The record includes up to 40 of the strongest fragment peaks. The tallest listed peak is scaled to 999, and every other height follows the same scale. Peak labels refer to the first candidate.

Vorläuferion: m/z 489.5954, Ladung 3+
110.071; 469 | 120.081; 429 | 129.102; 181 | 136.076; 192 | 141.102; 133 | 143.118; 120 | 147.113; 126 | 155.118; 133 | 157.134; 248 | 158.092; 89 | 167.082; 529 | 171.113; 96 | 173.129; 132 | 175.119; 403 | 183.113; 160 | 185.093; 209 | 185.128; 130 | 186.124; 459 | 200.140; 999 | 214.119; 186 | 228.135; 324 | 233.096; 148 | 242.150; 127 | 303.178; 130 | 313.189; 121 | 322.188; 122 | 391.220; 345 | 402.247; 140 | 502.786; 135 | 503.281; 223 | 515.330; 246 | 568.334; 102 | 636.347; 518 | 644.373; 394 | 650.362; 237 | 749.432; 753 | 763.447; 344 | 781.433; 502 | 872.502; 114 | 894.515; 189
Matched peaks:
Imm-H: 110.07
y1-NH3: 158.09
y1: 175.12
int(VGA): 228.14
a2: 233.10
y3: 303.18
int(ALQ): 313.19
y7++: 391.22
y4: 402.25
y9-H2O++: 502.79
y9-NH3++: 503.28
y5: 515.33
y10++: 568.33
y6: 644.37
y7: 781.43
y8: 894.52
Possible identities:
1. EMALQIHELVGAR, probability 99%
Mods: none; Theoretical neutral mass: 1465.7711 Da; Matched intensity: 37%; Bonds covered: 8 of 12; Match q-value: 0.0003

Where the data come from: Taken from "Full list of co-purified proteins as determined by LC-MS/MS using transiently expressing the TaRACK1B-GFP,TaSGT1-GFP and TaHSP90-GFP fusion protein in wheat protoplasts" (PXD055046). Sample source (organism): Triticum aestivum. Protoplasts harvested 16 h after transfection, lysed, immunoprecipitated on beads, glycine elution; SDS lysis, overnight trypsin digestion, C18 desalting; nanoLC (Easy nLC) Q Exactive LC-MS/MS, data-dependent acquisition. The proteins had been digested by trypsin. Peptides were fragmented with HCD.